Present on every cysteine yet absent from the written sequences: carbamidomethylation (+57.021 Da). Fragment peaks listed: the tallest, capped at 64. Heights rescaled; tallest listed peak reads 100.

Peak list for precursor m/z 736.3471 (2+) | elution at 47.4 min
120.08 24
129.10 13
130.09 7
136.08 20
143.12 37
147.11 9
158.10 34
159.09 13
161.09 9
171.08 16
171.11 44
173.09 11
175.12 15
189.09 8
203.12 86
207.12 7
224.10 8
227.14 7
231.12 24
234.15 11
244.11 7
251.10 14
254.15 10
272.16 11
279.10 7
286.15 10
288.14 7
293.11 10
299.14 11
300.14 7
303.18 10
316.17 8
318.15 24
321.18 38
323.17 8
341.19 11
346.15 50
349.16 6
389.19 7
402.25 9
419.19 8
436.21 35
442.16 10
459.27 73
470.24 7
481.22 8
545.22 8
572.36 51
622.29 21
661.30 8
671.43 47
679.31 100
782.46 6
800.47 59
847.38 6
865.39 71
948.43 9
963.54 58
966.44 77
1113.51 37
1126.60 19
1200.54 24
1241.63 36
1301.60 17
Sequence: VATSFTWGWDSSK 0.90
Mods: none
Calculated mass: 1470.6779 Da
Precursor error: +1.2 ppm
Matched intensity: 48%
From protein: S-phase kinase-associated protein 2 (SKP2, Q13309)
Species: Homo sapiens
Order taken from the database: V1-A2
Assigned peaks:
679.31: y(6)
966.44: y(8)
865.39: y(7)
171.11: b(2)
321.18: y(3)
143.12: a(2)
1113.51: y(9)
436.21: y(4)
120.08: F immonium
1200.54: y(10)
622.29: y(5)
1301.60: y(11)
171.08: internal TS-H2O
159.09: W immonium
129.10: y(1)-H2O
234.15: y(2)
272.16: b(3)
341.19: b(4)-H2O
173.09: internal AT
254.15: b(3)-H2O
948.43: y(8)-H2O
161.09: internal TS-CO
147.11: y(1)
661.30: y(6)-H2O
545.22: internal WGWD
189.09: internal TS
288.14: internal TW
130.09: y(1)-NH3
244.11: internal WG
847.38: y(7)-H2O

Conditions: This sample is of Homo sapiens origin. Note that fragmentation was by HCD.